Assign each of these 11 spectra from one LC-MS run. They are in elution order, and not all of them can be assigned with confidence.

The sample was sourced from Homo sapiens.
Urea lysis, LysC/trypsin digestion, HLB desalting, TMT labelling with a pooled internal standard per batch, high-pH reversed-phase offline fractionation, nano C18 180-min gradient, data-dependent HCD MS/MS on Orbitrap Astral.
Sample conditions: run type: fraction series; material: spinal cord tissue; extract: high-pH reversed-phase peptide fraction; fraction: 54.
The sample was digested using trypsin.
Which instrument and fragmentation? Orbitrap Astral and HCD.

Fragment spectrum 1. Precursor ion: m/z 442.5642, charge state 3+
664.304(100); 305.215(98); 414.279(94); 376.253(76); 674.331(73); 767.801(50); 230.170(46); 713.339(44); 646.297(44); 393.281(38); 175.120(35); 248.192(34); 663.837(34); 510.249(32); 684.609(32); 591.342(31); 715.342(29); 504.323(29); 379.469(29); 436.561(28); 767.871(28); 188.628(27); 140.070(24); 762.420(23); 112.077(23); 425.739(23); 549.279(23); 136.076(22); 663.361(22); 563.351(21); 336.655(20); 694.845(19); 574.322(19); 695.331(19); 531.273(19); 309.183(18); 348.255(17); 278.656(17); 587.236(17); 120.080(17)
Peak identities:
ion	m/z
y1 +R	175.120
y4 +TSW	549.279
y5 +D	664.304
b1 +[TMTpro]-A	376.253
b3 +QS	591.342
y4-H2O	531.273
y5-H2O	646.297
b3-NH3	574.322
a1	348.255
a3	563.351
prec-H2O(3+)	436.561
tag ion	305.215
Peptide matches: {"[TMTpro]-AQSADTSWR": "99%"}
Share of listed intensity explained: 37%
Taxon: Homo sapiens

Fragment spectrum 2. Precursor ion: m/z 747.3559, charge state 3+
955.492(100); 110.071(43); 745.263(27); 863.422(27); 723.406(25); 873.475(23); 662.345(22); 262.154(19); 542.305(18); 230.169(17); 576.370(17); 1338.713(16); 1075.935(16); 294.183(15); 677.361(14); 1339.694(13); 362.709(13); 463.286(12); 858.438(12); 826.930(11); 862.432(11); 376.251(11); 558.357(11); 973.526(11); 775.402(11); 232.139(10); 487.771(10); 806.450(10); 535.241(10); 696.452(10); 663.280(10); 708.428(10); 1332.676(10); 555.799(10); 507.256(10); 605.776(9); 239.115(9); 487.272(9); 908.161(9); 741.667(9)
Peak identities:
ion	m/z
y2 +GR	232.139
y8	858.438
y9 +P	955.492
b1 +[TMTpro]-A	376.251
b2 +S	463.286
b3 +I	576.370
b4 +M[Oxidation]	723.406
b3-H2O	558.357
Peptide matches: {"[TMTpro]-ASIM[Oxidation]ASDC[Carbamidomethyl]EPALNQAEGR": "90%"}
Share of listed intensity explained: 30%
Taxon: Homo sapiens

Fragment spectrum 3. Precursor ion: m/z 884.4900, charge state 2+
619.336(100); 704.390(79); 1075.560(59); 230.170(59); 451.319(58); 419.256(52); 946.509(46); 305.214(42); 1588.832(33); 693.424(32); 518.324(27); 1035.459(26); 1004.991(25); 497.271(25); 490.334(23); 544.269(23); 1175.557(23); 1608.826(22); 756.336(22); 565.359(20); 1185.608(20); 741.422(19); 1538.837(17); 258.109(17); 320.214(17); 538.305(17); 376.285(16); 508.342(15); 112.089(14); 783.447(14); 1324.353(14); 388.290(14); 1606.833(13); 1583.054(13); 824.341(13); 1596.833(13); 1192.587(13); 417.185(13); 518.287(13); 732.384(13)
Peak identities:
ion	m/z
y1 +K[TMTpro]	451.319
y2 +N	565.359
y3 +Q	693.424
b1 +[TMTpro]-N	419.256
b2 +V	518.324
b4 +AD	704.390
b6 +LE	946.509
b7 +E	1075.560
b8-H2O	1185.608
a2	490.334
tag ion	305.214
Peptide matches: {"[TMTpro]-NVADLEEQNK[TMTpro]": "99%"}
Share of listed intensity explained: 42%
Taxon: Homo sapiens

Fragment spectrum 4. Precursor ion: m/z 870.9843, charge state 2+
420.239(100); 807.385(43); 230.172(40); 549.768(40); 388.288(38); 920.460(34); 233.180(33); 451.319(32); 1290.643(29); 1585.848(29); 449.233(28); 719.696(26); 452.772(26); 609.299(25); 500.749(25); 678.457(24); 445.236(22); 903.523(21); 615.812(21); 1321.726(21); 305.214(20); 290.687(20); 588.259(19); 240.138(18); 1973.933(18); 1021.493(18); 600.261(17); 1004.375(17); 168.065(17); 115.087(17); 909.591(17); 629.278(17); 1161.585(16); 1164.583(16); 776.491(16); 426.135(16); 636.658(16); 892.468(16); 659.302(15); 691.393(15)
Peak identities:
ion	m/z
y1 +K[TMTpro]	451.319
b5	807.385
b6 +I	920.460
b10	1290.643
a6	892.468
tag ion	305.214
Peptide matches: {"[TMTpro]-SEGDNIVVGDK[TMTpro]": "90%"}
Share of listed intensity explained: 17%
Taxon: Homo sapiens

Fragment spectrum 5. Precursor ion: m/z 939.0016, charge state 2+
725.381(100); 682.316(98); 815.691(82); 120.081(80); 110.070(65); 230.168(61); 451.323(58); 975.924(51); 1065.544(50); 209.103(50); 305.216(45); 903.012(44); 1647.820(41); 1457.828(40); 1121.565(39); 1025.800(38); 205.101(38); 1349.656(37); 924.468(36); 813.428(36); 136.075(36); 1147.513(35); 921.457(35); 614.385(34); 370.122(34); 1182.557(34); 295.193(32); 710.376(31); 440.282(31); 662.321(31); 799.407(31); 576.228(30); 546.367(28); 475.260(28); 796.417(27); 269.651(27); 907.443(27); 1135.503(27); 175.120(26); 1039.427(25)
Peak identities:
ion	m/z
y1 +K[TMTpro]	451.323
b3 +[TMTpro]-YQE	725.381
b4 +A	796.417
b5 +Q	924.468
b7 +EE	1182.557
b5-NH3	907.443
a1	440.282
imm Y	136.075
tag ion	305.216
Peptide matches: {"[TMTpro]-YQEAQEEIMK[TMTpro]": "99%"}
Share of listed intensity explained: 23%
Taxon: Homo sapiens

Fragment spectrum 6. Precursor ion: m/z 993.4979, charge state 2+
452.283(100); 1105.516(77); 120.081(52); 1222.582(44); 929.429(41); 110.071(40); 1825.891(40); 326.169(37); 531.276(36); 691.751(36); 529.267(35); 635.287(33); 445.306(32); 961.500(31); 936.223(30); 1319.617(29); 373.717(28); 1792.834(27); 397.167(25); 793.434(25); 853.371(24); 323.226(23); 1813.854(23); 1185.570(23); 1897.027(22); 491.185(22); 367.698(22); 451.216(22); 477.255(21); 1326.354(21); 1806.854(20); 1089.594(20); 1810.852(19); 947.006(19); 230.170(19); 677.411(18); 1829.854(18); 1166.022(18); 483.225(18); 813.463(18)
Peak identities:
ion	m/z
y9	1222.582
y10 +P	1319.617
b1 +[TMTpro]-F	452.283
b7	1185.570
imm F	120.081
Peptide matches: {"[TMTpro]-FQSPYEEQLEQQR": "90%"}
Share of listed intensity explained: 21%
Taxon: Homo sapiens

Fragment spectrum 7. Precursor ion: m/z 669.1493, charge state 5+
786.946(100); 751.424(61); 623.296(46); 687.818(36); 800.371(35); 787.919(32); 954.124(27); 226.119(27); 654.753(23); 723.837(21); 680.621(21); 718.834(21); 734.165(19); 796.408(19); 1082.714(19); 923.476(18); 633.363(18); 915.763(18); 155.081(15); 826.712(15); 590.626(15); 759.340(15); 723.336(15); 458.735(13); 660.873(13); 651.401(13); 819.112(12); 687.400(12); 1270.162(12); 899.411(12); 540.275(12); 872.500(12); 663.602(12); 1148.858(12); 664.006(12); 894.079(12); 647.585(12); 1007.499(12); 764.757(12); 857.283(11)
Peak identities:
ion	m/z
y12(2+)	687.400
y14(2+) +GA	751.424
y15(2+) +A	786.946
b9(2+)	623.296
b10(2+) +E	687.818
b11(2+) +A	723.336
b13(2+) +PG	800.371
int. APG	226.119
b11(2+) M+1	723.837
Peptide matches: {"[TMTpro]-EMAHGSQEAEAPGAVAGAAEVPREPPILPR": "60%"}

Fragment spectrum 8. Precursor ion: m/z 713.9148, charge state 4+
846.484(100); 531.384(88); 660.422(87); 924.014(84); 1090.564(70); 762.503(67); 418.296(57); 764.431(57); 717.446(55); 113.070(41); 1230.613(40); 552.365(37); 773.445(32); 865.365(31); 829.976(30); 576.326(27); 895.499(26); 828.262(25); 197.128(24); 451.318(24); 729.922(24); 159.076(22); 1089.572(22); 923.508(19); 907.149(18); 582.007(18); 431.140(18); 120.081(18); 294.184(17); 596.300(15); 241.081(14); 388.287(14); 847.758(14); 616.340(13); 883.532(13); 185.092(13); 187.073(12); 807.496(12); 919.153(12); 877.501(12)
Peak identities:
ion	m/z
y1 +K[TMTpro]	451.318
y2 +T	552.365
y4 +PL	762.503
b9(2+)	576.326
b12(2+) +PPL	729.922
b13(2+) +S	773.445
b14(2+) +I	829.976
b15(2+) +M	895.499
b16(2+) +G	924.014
b10-NH3(2+)	616.340
b13-H2O(2+)	764.431
Peptide matches: {"[TMTpro]-GAPRPPPSSPPLSIMGLMPLTK[TMTpro]": "90%"}
Share of listed intensity explained: 32%
Taxon: Homo sapiens

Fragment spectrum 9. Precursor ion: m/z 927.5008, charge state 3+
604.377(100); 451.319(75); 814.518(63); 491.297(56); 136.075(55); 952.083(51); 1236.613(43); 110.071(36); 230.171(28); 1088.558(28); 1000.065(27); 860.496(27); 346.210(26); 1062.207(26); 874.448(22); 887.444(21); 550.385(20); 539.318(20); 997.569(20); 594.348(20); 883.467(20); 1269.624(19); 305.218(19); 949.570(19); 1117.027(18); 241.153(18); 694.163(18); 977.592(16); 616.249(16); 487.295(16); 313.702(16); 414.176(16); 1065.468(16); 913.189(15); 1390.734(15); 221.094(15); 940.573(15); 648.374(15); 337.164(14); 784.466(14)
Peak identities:
ion	m/z
y1 +K[TMTpro]	451.319
y2 +V	550.385
y6	940.573
y7(2+) +H	539.318
b1 +[TMTpro]-W	491.297
b2 +L	604.377
b4 +PL	814.518
b5 +Y	977.592
int. AQH	337.164
imm H	110.071
imm Y	136.075
Peptide matches: {"[TMTpro]-WLPLYGC[Carbamidomethyl]YFAQHGGIYVK[TMTpro]": "90%"}
Share of listed intensity explained: 43%
Taxon: Homo sapiens

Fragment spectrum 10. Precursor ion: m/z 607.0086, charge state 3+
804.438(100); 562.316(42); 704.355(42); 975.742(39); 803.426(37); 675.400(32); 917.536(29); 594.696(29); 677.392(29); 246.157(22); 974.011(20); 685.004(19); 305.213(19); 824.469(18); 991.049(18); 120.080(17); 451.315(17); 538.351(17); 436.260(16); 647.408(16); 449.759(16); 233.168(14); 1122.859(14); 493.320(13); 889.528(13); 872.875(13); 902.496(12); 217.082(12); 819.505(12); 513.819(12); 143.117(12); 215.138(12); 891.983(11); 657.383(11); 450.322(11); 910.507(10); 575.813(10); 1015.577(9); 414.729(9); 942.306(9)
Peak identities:
ion	m/z
y2 +AR	246.157
y6	704.355
y7 +V	803.426
y8 +V	902.496
y9 +L	1015.577
b2 +[TMTpro]-QE	562.316
b3 +L	675.400
b4 +E	804.438
b5 +L	917.536
b3-H2O	657.383
a3	647.408
a5	889.528
int. SE	217.082
tag ion	305.213
Peptide matches: {"[TMTpro]-QELELVVSELEAR": "99%"}
Share of listed intensity explained: 49%
Taxon: Homo sapiens

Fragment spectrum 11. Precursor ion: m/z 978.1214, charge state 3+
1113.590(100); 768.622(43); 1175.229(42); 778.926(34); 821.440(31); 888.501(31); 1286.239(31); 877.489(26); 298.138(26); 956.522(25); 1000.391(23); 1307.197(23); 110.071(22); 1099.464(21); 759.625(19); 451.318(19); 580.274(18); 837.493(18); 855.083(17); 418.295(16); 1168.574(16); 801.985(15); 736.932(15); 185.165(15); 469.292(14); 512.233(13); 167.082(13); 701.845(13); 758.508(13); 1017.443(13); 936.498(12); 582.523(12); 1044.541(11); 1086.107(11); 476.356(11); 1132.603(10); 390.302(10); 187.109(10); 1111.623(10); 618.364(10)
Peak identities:
ion	m/z
y8	1044.541
b5	1000.391
b6 +V	1099.464
imm H	110.071
Peptide matches: {"[TMTpro]-MEC[Carbamidomethyl]C[Carbamidomethyl]DVPAETLYDVLHDIEYR": "60%"}